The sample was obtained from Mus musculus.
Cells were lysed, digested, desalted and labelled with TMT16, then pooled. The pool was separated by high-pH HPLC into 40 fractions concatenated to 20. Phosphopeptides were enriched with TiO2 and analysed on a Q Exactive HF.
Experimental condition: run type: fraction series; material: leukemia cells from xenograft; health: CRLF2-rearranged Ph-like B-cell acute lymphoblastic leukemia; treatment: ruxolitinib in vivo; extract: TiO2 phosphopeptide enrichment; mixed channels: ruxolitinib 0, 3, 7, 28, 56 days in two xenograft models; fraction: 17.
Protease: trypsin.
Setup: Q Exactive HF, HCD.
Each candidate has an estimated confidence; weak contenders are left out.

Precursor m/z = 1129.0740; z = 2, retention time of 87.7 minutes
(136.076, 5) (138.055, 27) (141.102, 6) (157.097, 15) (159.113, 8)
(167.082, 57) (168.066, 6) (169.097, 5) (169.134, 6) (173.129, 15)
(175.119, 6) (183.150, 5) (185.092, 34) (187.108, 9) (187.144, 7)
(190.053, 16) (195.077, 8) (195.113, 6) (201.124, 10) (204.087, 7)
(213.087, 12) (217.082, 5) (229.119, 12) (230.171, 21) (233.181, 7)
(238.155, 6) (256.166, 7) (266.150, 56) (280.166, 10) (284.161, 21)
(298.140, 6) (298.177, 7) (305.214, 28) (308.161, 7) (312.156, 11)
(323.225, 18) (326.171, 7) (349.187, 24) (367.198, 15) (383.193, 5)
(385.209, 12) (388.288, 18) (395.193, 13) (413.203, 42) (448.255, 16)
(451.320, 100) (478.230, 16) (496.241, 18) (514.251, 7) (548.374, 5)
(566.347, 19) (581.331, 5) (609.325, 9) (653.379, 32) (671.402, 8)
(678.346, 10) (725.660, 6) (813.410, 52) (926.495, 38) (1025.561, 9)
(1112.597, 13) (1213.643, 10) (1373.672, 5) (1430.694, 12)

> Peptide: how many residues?
Its length is 18 residues.

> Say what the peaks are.
- 173.129: a2
- 201.124: b2
- 266.150: int. PSV-H2O
- 280.166: b3-H2O
- 284.161: int. PSV
- 298.177: b3
- 305.214: tag ion
- 367.198: b4-H2O
- 385.209: b4
- 413.203: int. PSVE
- 451.320: y1
- 514.251: int. PSVET
- 566.347: y2
- 653.379: y3
- 813.410: y4
- 926.495: y5
- 1025.561: y6
- 1112.597: y7
- 1213.643: y8
- 1373.672: y9
- 1430.694: y10

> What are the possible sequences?
SLPSVETLGC(cam)TSVIC(cam)SDK(tmtpro) 95%; alternatively SLPSEVTLGC(cam)TSVIC(cam)SDK(tmtpro) 5%
The order of two neighbouring residues is in doubt.

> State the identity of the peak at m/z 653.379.
The identity of the m/z 653.379 peak is y3: the last 3 residues (SDK), charge 1+.